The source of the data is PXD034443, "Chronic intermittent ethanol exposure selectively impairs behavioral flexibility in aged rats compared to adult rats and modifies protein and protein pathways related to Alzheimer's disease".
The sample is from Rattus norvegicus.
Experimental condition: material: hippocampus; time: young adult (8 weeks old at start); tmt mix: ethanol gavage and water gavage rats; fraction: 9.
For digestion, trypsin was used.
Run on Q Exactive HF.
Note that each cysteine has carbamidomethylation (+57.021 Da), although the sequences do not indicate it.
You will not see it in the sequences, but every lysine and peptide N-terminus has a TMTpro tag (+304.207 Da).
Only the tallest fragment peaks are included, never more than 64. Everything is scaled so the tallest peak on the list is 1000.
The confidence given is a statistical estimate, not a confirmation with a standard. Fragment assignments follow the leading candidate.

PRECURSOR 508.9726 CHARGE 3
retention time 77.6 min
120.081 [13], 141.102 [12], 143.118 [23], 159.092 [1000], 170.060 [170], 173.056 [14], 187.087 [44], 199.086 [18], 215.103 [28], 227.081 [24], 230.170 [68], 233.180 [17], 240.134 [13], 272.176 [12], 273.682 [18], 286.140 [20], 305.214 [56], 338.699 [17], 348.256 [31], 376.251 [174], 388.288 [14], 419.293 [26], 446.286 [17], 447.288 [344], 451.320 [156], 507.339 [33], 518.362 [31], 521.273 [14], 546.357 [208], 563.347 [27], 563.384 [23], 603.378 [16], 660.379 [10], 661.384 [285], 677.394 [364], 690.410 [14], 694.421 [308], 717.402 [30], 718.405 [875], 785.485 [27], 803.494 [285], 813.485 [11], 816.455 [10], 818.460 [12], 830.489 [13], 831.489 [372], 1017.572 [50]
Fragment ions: y1 +K at 451.320, y3 +WG at 694.421, b1 +A at 376.251, b2 +A at 447.288, b3 +V at 546.357, b4 +N[Deamidated] at 661.384, b5 +G at 718.405, b6 +L at 831.489, b7 +W at 1017.572, y3-NH3 at 677.394, b6-H2O at 813.485, a1 at 348.256, a2 at 419.293, a3 at 518.362, a5 at 690.410, a6 at 803.494, int N[Deamidated]G at 173.056, int VN[Deamidated] at 215.103, int AVN[Deamidated] at 286.140, imm(W) at 159.092, intact tag at 305.214
Hits:
  AAVN[Deamidated]GLWGK: confident
Modified residues: deamidation on N4
Calculated mass: 1523.8957 Da
Precursor mass error: +0.2 ppm
Matched intensity: 87%
Order not shown by the fragments: none